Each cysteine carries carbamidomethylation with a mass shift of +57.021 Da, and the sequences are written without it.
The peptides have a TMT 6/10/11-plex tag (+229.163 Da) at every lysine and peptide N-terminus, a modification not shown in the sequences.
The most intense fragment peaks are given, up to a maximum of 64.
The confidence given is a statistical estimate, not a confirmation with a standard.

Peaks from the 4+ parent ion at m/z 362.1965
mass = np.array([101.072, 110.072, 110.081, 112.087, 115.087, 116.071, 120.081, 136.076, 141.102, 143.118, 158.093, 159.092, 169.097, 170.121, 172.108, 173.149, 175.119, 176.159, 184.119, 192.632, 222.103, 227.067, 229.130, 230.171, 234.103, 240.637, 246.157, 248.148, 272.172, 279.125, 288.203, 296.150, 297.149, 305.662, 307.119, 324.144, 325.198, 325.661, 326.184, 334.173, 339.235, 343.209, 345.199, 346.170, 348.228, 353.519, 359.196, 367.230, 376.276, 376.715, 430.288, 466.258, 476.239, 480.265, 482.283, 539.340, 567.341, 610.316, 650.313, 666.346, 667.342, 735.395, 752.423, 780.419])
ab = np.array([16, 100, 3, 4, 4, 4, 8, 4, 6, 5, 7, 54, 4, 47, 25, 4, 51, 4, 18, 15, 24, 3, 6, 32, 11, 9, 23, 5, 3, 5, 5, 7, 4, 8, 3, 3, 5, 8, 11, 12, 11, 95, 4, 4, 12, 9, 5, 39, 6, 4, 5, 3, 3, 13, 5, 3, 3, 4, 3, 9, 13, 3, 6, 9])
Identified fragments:
- imm Q, 101.072
- imm H, 110.072
- imm R-NH3, 112.087
- internal-PA-CO, 141.102
- y1-NH3, 158.093
- imm W, 159.092
- internal-PA, 169.097
- y3++, 172.108
- y1, 175.119
- b1++, 184.119
- y2-NH3, 229.130
- whole tag, 230.171
- y4++, 240.637
- y2, 246.157
- b2++, 248.148
- internal-WH-CO, 296.150
- b3-NH3++, 297.149
- b3++, 305.662
- internal-WH, 324.144
- y3-H2O, 325.198
- b4-NH3++, 325.661
- y3-NH3, 326.184
- b4++, 334.173
- a1, 339.235
- y3, 343.209
- b1, 367.230
- y8++, 476.239
- y4, 480.265
- b3, 610.316
- b4-NH3, 650.313
- y5, 666.346
- b4, 667.342
- a5, 752.423
- b5, 780.419
Best candidate: HQDGLWHPAR
Chance of being right: 99%
Calculated mass: 1444.7527 Da
Matched intensity: 74%
Protein: Zinc finger CCCH-type with G patch domain-containing protein (Zgpat, Q5PPF5)
Position in protein: 223-232
Species: Rattus norvegicus
Neutral mass: 1444.757 Da
Order not shown by the fragments: none

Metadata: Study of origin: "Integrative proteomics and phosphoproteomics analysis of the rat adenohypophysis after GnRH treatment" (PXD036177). The material is from Rattus norvegicus. enzyme=trypsin. Spectra were recorded on Q Exactive HF using HCD fragmentation.